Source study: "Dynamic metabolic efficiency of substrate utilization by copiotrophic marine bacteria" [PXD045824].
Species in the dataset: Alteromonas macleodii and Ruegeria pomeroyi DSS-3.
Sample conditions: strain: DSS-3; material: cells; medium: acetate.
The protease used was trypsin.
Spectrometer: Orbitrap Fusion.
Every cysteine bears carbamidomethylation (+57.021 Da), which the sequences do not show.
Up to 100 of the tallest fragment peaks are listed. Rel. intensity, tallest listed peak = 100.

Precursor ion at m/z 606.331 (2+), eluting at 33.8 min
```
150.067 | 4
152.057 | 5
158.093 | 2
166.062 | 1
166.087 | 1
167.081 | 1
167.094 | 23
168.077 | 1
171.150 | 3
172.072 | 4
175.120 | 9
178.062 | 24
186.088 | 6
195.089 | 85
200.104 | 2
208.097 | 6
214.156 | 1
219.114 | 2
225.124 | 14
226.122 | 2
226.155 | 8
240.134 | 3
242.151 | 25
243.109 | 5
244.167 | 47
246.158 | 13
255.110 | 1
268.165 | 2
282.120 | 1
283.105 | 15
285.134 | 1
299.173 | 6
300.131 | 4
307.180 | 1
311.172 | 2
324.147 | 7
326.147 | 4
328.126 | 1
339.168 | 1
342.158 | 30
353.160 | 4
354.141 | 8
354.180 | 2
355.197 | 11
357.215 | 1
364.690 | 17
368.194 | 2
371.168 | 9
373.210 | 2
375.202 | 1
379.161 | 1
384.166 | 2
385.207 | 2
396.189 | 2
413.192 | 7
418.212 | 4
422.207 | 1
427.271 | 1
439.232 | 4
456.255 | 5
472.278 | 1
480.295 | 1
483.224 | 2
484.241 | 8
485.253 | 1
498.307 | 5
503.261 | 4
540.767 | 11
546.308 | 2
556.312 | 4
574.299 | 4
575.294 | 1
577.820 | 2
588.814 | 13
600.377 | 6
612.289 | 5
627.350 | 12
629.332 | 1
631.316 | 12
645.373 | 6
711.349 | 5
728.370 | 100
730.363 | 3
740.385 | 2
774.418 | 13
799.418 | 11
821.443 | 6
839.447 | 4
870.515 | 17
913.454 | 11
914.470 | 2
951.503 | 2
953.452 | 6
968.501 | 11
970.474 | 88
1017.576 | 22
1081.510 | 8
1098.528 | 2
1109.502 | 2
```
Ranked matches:
1. GHFAAQKVEPK (confidence 0.99)
Calculated mass: 1210.6459 Da | Bonds covered: 8 of 10 | Protein: Large ribosomal subunit protein uL3 (rplC, Q5LLU6) | Stretches of unproven order: A5-Q6, P10-K11
Fragment assignments: 195.089 b2, 244.167 y2, 342.158 b3, 167.094 a2, 1017.576 y9, 870.515 y8, 968.501 b9, 355.197 y3-H2O, 226.155 y2-H2O, 413.192 b4, 324.147 b3-H2O, 821.443 b8-H2O, 600.377 y5, 612.289 b6, 418.212 internal FAAQ, 839.447 b8, 373.210 y3, 577.820 y10^2+, 740.385 b7, 472.278 y4, 427.271 internal AQKV, 357.215 internal KVE
Likely also present: IQGNAPGAQEAR (2+, m/z 606.31): 175.120 y1, 242.151 b2, 246.158 y2, 299.173 b3, 375.202 y3, 503.261 y4, 574.299 y5, 631.316 y6, 728.370 y7, 913.454 y9, 970.474 y10, 1098.528 y11